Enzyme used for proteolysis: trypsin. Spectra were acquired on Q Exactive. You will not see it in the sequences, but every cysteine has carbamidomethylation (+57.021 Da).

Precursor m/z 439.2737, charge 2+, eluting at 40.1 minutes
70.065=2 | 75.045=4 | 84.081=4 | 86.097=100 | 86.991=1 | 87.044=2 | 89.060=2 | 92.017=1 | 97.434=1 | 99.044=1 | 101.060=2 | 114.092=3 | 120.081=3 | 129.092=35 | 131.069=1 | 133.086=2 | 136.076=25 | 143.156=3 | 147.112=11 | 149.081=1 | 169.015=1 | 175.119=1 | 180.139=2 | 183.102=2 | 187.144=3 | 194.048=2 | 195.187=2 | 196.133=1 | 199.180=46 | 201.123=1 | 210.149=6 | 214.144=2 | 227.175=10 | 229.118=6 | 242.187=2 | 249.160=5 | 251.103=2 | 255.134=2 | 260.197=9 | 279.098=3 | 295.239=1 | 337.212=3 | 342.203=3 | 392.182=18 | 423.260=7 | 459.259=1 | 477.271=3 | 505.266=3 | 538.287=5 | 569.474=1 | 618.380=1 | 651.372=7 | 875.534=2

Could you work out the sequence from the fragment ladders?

Converting the precursor at m/z 439.2737 (2+) to neutral mass gives 876.533 Da.

y ladder (C-terminus first), start = water + proton (19.018):
y1 147.112: +128.094 = K
y2 260.197: +113.085 = L/I
y3 423.260: +163.063 = Y
y4 538.287: +115.027 = D
y5 651.372: +113.085 = L/I
From the last y ion to the intact peptide (MH+): 226.17 = perhaps L/I + L/I

The steps fix [226.17]LDYLK, where a mass stands for residues that they leave open. L is written for L/I.

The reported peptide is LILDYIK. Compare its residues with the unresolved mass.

226.17 = LI (calculated 226.168)
The whole peptide comes to 876.532 Da, against 876.533 measured.

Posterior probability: 98%
Annotated peaks: {"147.11": "y1", "260.20": "y2", "423.26": "y3", "538.29": "y4", "651.37": "y5", "227.18": "b2", "242.19": "y2-H2O", "199.18": "a2", "201.12": "int(LD-CO)", "229.12": "int(LD)", "251.10": "int(DY-CO)", "279.10": "int(DY)", "342.20": "int(ILD)", "392.18": "int(LDY)", "505.27": "int(ILDY)", "84.08": "imm K-NH3", "86.10": "imm L/I", "136.08": "imm Y"}